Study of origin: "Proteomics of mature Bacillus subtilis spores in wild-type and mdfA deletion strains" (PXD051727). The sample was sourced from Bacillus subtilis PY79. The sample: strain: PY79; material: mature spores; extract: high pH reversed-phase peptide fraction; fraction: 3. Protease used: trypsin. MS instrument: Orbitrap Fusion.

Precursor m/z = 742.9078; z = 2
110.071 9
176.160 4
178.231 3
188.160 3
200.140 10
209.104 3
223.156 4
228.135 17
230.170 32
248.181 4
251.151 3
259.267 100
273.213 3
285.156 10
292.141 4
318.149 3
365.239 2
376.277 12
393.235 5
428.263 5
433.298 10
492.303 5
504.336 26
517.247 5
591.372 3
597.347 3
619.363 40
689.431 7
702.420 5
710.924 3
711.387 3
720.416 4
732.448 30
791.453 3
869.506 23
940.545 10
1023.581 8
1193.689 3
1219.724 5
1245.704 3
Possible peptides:
* NIGIM[Oxidation]AHIDAGK[TMT6plex]: firm, 99%
Monoisotopic mass: 1483.8020 Da
Error: -0.6 ppm
Intensity explained: 58%
Bonds covered: 9 of 11
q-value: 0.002
Protein's organism: Bacillus subtilis
Precursor neutral mass: 1483.801 Da
Residues the ladder does not order: N1-I2, I4-M5
Fragment ions:
- 110.071: imm H
- 200.140: a2
- 209.104: internal AH
- 223.156: internal HI-CO
- 228.135: b2
- 230.170: intact tag
- 251.151: internal HI
- 285.156: b3
- 318.149: internal GIM[Oxidation]
- 376.277: y1
- 433.298: y2
- 504.336: y3
- 619.363: y4
- 732.448: y5
- 869.506: y6
- 940.545: y7
- 1023.581: y8-CH4SO
- 1193.689: y10-CH4SO